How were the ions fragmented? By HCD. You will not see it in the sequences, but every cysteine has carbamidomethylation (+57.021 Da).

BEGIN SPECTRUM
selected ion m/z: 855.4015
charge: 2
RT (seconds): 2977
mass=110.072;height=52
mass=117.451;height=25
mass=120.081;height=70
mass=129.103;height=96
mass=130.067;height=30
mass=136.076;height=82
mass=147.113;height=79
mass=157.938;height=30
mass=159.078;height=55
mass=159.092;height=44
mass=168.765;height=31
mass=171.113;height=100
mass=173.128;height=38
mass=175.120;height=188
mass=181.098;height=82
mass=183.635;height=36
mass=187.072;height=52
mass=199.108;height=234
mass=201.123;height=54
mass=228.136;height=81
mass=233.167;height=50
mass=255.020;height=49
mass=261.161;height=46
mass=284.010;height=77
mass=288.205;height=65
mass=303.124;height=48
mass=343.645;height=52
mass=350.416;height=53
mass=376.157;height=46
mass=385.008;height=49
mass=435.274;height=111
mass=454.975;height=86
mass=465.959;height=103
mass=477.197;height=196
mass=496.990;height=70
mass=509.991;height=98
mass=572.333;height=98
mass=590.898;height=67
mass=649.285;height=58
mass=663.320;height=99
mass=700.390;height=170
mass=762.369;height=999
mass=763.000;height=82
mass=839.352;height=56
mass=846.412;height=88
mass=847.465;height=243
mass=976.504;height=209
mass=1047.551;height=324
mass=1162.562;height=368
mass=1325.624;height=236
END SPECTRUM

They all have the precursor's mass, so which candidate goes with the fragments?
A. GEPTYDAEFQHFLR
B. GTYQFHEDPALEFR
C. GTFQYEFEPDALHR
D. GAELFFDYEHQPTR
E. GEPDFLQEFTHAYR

Answer: A, GEPTYDAEFQHFLR.

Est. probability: 0.99
Matched peaks:
110.072,imm. H
120.081,imm. F
136.076,imm. Y
159.078,a2
171.113,int. PT-CO
175.120,y1
181.098,int. PT-H2O
187.072,b2
199.108,int. PT
233.167,int. FL-CO
261.161,int. FL
288.205,y2
435.274,y3
477.197,int. PTYD
572.333,y4
663.320,y10(2+)
700.390,y5
762.369,y12(2+)
847.465,y6
976.504,y7
1047.551,y8
1162.562,y9
1325.624,y10